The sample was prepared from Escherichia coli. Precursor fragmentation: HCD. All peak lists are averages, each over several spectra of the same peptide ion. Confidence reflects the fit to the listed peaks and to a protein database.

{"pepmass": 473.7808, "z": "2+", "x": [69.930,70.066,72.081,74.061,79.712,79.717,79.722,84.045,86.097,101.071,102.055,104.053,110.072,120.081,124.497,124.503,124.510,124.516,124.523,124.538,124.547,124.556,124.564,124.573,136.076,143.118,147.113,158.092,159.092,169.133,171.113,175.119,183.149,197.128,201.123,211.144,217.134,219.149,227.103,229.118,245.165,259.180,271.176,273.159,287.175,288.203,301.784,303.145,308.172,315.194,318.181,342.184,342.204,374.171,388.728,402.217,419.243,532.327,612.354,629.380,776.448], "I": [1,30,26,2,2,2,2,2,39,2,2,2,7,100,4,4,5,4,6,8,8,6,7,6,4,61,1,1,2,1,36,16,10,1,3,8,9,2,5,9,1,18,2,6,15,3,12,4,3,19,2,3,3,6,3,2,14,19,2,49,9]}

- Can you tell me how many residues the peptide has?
  Residue count: 8.

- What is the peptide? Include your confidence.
  1) AVFPLMLR, probability 0.99

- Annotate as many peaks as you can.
  175.119 (y1); 288.203 (y2); 419.243 (y3); 532.327 (y4); 629.380 (y5); 315.194 (y5++); 776.448 (y6); 388.728 (y6++); 171.113 (b2); 318.181 (b3); 158.092 (y1-NH3); 271.176 (y2-NH3); 402.217 (y3-NH3); 612.354 (y5-NH3); 143.118 (a2); 183.149 (PL-CO internal); 211.144 (PL internal); 342.184 (PLM internal); 70.066 (imm(P)); 72.081 (imm(V)); 86.097 (imm(L/I)); 104.053 (imm(M)); 120.081 (imm(F))

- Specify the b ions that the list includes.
  b2 and b3.